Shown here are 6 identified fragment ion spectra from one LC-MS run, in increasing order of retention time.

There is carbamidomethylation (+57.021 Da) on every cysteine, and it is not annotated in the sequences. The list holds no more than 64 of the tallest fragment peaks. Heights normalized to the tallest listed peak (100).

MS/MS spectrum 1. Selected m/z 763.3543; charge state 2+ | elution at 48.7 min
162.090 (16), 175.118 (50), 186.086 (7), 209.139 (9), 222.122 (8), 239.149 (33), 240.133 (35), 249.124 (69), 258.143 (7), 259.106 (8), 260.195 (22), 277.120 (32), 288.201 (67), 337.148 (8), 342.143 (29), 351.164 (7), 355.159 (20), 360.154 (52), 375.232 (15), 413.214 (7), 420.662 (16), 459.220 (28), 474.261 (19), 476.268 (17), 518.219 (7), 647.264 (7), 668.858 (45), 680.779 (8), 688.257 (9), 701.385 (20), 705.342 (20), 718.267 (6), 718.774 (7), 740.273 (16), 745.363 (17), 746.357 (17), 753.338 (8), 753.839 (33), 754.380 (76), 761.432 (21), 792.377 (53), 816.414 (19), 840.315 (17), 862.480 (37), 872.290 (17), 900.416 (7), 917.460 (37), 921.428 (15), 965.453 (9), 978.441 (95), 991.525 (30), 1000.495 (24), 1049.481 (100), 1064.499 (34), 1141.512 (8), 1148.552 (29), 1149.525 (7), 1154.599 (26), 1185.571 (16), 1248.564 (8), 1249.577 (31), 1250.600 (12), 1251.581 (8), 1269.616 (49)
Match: [Acetyl]-FSTVAGESGSADTVR (prob. 90%)
Annotation: [(175.12, "y1"), (375.23, "y3"), (705.34, "y7"), (792.38, "y8"), (921.43, "y9"), (978.44, "y10"), (1049.48, "y11"), (1148.55, "y12"), (1249.58, "y13"), (277.12, "b2"), (259.11, "b2-18"), (360.15, "b3-18"), (459.22, "b4-18"), (162.09, "a1"), (249.12, "a2")]

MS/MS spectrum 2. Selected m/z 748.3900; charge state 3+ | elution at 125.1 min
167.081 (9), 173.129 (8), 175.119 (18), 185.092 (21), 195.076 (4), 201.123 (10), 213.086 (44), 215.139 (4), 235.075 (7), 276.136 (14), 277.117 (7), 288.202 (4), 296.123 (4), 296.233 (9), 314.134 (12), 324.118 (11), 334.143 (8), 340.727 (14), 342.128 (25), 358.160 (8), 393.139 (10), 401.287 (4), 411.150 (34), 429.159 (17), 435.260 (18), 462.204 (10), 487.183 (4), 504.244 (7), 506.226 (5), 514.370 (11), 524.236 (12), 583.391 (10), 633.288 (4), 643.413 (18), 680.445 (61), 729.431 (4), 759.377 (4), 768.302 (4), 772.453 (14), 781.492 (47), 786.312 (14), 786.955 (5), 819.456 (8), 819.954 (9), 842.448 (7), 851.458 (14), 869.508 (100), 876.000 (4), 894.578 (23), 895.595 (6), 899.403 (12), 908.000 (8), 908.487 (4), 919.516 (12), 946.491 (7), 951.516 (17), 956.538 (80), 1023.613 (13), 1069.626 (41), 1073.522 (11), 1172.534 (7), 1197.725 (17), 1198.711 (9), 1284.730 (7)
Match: [Acetyl]-EGESLEDLMKLSPEELLLR (prob. 99%)
Annotation: [(175.12, "y1"), (288.20, "y2"), (401.29, "y3"), (514.37, "y4"), (643.41, "y5"), (772.45, "y6"), (869.51, "y7"), (435.26, "y7^2"), (956.54, "y8"), (1069.63, "y9"), (1197.73, "y10"), (296.12, "internal-SPE-18"), (314.13, "internal-SPE"), (358.16, "internal-LED")]

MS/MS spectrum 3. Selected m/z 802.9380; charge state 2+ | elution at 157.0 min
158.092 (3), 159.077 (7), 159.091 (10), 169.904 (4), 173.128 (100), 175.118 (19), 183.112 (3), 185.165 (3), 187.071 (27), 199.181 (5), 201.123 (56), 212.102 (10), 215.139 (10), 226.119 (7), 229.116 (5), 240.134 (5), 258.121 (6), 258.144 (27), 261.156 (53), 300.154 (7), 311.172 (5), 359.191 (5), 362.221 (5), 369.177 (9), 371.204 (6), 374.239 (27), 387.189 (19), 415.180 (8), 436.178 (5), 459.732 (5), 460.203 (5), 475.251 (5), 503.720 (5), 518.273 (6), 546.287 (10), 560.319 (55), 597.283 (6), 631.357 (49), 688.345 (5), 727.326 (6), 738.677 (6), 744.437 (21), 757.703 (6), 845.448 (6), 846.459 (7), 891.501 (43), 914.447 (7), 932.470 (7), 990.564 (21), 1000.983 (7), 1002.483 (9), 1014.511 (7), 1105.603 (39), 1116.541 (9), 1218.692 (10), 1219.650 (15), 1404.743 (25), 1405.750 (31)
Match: SLGELDVFLAWINK (prob. 99%)
Annotation: [(261.16, "y2"), (374.24, "y3"), (560.32, "y4"), (631.36, "y5"), (744.44, "y6"), (891.50, "y7"), (990.56, "y8"), (1105.60, "y9"), (1218.69, "y10"), (1404.74, "y12"), (201.12, "b2"), (258.14, "b3"), (387.19, "b4"), (183.11, "b2-18"), (240.13, "b3-18"), (369.18, "b4-18"), (597.28, "b6-18"), (173.13, "a2"), (359.19, "a4"), (159.08, "internal-GE-28"), (187.07, "internal-GE"), (229.12, "internal-LD"), (258.12, "internal-AW"), (300.15, "internal-LGE"), (371.20, "internal-LAW"), (415.18, "internal-GELD"), (475.25, "internal-LDVF"), (518.27, "internal-FLAW"), (159.09, "imm. W"), (1405.75, "y12 M+1")]

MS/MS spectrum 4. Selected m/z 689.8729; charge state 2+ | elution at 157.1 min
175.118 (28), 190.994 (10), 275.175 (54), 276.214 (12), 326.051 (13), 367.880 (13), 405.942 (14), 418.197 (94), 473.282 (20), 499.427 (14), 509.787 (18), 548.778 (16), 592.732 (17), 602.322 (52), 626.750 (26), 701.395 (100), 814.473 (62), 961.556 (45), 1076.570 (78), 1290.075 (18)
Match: [Acetyl]-LFDFLVEAINR (prob. 99%)
Annotation: [(175.12, "y1"), (473.28, "y4"), (602.32, "y5"), (701.40, "y6"), (814.47, "y7"), (961.56, "y8"), (1076.57, "y9"), (418.20, "b3"), (275.18, "a2")]

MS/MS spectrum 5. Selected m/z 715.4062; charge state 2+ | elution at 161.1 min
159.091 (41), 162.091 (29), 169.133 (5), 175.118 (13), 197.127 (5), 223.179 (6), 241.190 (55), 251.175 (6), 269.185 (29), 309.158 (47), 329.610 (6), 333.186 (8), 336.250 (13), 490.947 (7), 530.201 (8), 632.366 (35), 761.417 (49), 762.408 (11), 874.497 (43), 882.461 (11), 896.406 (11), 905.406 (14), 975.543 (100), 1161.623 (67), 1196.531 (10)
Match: [Acetyl]-LLWTLESLVTGR (prob. 99%)
Annotation: [(175.12, "y1"), (333.19, "y3"), (632.37, "y6"), (761.42, "y7"), (874.50, "y8"), (975.54, "y9"), (1161.62, "y10"), (269.19, "b2"), (251.18, "b2-18"), (241.19, "a2"), (159.09, "imm. W")]

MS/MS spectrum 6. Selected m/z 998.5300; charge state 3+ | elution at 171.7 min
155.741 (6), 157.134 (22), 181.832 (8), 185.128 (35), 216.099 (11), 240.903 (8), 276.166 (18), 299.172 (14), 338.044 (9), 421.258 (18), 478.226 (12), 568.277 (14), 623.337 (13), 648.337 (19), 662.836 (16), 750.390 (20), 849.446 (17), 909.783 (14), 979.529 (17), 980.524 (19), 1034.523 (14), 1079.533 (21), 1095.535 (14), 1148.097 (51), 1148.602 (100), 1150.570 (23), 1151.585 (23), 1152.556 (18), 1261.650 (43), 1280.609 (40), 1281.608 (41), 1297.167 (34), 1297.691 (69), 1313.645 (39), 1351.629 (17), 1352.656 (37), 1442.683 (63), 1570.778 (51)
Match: LASQANIAQVLAELKEYATEVDVDFVR as its M+1 isotope (prob. 90%)
Annotation: [(421.26, "y3"), (750.39, "y6"), (849.45, "y7"), (1079.53, "y9"), (1150.57, "y10"), (1313.65, "y11"), (1442.68, "y12"), (1570.78, "y13"), (1148.10, "y20^2"), (1261.65, "y22^2"), (1297.17, "y23^2"), (185.13, "b2"), (568.28, "b6-17"), (979.53, "b10-17"), (157.13, "a2"), (216.10, "internal-SQ"), (299.17, "internal-ANI"), (980.52, "b10-17 M+1"), (1148.60, "y20^2 M+1")]

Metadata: Source species: Homo sapiens. Recorded for this sample: material: monocyte culture supernatant (secretome); method: SDS-PAGE in-gel digest, nanoLC-MS/MS Q Exactive HCD, label-free. The protease used was trypsin. MS/MS fragmentation: HCD.